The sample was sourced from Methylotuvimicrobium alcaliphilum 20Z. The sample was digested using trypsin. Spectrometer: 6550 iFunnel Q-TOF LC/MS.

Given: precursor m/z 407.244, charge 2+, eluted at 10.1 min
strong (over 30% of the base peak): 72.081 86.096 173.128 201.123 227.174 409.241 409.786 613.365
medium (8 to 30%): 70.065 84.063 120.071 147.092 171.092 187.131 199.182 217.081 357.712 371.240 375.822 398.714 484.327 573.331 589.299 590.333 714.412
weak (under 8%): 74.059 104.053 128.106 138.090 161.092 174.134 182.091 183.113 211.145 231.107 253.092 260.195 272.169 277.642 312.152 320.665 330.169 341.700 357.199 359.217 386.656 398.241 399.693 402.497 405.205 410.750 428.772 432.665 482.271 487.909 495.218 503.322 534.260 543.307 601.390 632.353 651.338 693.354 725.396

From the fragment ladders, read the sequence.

From precursor m/z 407.244 and charge 2+, the neutral mass comes to 812.473 Da.

Beginning at water plus a proton (19.018), read the y ions from the C-terminus:
y2 272.169: +253.151 = a gap that could be P + R
y3 371.240: +99.071 = V
y4 484.327: +113.087 = L/I
y5 613.365: +129.038 = E
y6 714.412: +101.047 = T
Beyond the last y ion, up to the whole peptide (MH+): 99.07 = V

b ions in order from the N-terminus, measured from a proton (1.007):
b2 201.123: +200.116 = a gap that could be L/I + S, or T + V
b3 330.169: +129.046 = E

What the steps support is VTELV[gap 253.151]; they leave the rest open. I and L are not distinguished.

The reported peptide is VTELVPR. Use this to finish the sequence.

253.151: PR, 253.154 by calculation
Whole peptide: calculated 812.476 Da, measured 812.473.

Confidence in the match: 0.99
Fragment annotation: 70.065 immonium P | 72.081 immonium V | 74.059 immonium T | 86.096 immonium L/I | 173.128 a2 | 174.134 a2 iso1 | 183.113 b2-18 | 201.123 b2 | 272.169 y2 | 312.152 b3-18 | 330.169 b3 | 357.712 y6^2 | 371.240 y3 | 398.241 parent-18^2 | 484.327 y4 | 613.365 y5 | 714.412 y6